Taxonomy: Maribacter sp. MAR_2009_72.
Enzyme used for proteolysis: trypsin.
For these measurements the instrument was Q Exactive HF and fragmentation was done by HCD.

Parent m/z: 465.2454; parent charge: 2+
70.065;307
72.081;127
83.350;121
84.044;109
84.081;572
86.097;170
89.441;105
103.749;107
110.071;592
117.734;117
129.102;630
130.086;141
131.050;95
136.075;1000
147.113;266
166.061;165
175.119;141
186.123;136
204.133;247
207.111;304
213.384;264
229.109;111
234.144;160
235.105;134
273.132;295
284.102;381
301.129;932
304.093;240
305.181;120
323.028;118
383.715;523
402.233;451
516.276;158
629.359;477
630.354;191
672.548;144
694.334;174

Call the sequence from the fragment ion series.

At charge 2+, a precursor m/z of 465.2454 gives a neutral mass of 928.476 Da.

y ladder as read from the C-terminus, with water plus a proton (19.018) as the base:
y1 147.113: +128.095 = K
y2 204.133: +57.020 = G
y3 305.181: +101.048 = T
y4 402.233: +97.052 = P
y5 516.276: +114.043 = N
y6 629.359: +113.083 = L/I
From the final y ion to the full peptide (MH+): 300.12 = a gap that may be H + Y, or N + W (this step gives no order)

Together the steps give [gap 300.12]LNPTGK, with each open stretch written as its mass. L is written for L/I.

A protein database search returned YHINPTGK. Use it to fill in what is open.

YH weighs 300.122, for the gap of 300.12.
Peptide mass: 928.477 Da (calculated).

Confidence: 0.99
Assignments:
136.08 → imm. Y
301.13 → b2
129.10 → y1-H2O
110.07 → imm. H
84.08 → imm. K-NH3
383.72 → y7^2
629.36 → y6
402.23 → y4
70.07 → imm. P
273.13 → a2
147.11 → y1
204.13 → y2
86.10 → imm. L/I
516.28 → y5
130.09 → y1-NH3
186.12 → y2-H2O
305.18 → y3